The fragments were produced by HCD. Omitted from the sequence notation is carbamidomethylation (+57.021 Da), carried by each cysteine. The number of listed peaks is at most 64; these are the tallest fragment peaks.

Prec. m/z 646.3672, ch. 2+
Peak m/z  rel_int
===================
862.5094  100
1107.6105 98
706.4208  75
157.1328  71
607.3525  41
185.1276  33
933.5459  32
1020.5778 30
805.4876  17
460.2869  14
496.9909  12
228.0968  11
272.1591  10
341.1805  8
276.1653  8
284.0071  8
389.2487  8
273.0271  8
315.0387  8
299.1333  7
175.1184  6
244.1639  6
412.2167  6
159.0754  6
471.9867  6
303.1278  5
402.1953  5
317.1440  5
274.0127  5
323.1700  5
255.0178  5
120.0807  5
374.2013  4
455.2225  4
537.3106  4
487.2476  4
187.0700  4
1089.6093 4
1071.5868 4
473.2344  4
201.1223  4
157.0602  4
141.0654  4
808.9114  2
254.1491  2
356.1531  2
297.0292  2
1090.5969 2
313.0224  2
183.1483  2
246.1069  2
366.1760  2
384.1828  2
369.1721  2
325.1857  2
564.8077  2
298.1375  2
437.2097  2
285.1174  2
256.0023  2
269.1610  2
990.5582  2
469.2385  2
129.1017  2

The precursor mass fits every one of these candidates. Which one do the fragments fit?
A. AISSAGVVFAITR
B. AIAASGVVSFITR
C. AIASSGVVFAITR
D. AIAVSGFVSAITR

A; AISSAGVVFAITR.

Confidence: very strong
Annotation:
862.5094: y8
1107.6105: y11
706.4208: y6
157.1328: a2
607.3525: y5
185.1276: b2
933.5459: y9
1020.5778: y10
805.4876: y7
460.2869: y4
228.0968: internal-SSA-H2O
272.1591: b3
341.1805: b4-H2O
276.1653: y2
389.2487: y3
175.1184: y1
244.1639: a3
412.2167: b5-H2O
159.0754: internal-SA
303.1278: internal-SSAG
120.0807: F immonium
487.2476: b6
1089.6093: y11-H2O
201.1223: internal-IS
141.0654: internal-SA-H2O
254.1491: b3-H2O
246.1069: internal-SSA
469.2385: b6-H2O